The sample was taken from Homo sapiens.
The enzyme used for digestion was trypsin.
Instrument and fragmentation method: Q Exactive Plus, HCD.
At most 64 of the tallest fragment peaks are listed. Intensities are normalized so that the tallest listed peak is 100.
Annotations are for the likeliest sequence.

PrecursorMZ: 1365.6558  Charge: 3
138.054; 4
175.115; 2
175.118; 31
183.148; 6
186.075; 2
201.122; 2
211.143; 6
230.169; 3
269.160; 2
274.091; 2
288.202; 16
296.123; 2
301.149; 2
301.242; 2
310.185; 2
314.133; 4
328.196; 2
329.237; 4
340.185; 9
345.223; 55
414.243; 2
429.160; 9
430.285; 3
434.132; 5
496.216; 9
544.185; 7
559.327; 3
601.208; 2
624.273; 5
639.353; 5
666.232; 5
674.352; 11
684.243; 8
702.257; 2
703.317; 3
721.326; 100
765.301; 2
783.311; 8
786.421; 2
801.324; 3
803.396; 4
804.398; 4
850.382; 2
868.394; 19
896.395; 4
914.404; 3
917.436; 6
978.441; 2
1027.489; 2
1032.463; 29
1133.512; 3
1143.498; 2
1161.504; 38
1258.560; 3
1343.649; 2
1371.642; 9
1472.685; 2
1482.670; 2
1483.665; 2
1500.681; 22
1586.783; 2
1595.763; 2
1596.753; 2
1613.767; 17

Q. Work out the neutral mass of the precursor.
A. 4093.946 Da, i.e. (m/z − 1.00728) × 3.

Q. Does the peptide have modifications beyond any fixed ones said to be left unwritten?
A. Yes. Mods: a TMT 6/10/11-plex tag on the N-terminus and trioxidation on C33.

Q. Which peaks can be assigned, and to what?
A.
175.118 y1
288.202 y2
345.223 y3
496.216 y4
624.273 y6
721.326 y7
868.394 y8
329.237 b1
430.285 b2
559.327 b3
674.352 b4
803.396 b5
917.436 b6
1032.463 b7
1161.504 b8
1258.560 b9
1371.642 b10
1500.681 b11
1613.767 b12
328.196 y3-NH3
1143.498 b8-H2O
1482.670 b11-H2O
1483.665 b11-NH3
1595.763 b12-H2O
1596.753 b12-NH3
301.242 a1
1133.512 a8
1343.649 a10
1472.685 a11
183.148 internal PI-CO
201.122 internal TV
211.143 internal PI
296.123 internal PSE-H2O
301.149 internal TAQ
314.133 internal PSE
340.185 internal EPI
429.160 internal PSED
434.132 internal PGAC(+47.98)G
544.185 internal PSEDD
601.208 internal PSEDDG
230.169 tag ion
804.398 b5 iso1

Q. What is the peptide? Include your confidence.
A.
1. (+229.16)-VTEDENDEPIEIPSEDDGTVLLSTVTAQFPGAC(+47.98)GLR (0.90)

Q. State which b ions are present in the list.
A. b1, b2, b3, b4, b5, b6, b7, b8, b9, b10, b11 and b12.

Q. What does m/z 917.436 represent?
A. m/z 917.436 is identified as b6, representing the first 6 residues (VTEDEN), charge 1+.